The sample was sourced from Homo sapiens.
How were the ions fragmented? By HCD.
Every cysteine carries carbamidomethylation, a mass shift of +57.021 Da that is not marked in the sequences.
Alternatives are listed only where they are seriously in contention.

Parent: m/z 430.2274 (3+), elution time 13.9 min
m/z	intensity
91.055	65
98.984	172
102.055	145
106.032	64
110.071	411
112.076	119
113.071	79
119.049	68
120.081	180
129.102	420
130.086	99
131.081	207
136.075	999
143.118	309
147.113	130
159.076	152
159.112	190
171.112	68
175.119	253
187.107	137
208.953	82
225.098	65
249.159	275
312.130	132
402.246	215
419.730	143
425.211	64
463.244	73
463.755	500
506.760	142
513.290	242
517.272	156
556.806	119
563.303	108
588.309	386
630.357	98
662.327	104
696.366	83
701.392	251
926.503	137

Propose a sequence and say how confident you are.
YLSSHIANVER (99%)

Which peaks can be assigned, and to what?
y1 175.119; y4 517.272; y5 588.309; y6 701.392; y7^2 419.730; y8^2 463.244; y9^2 506.760; y10^2 563.303; a2 249.159; int SH 225.098; int SSH 312.130; int LSSH 425.211; immonium E 102.055; immonium H 110.071; immonium Y 136.075

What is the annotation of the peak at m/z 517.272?
mz=517.272; ion=y4; description=the last 4 residues (NVER), charge 1+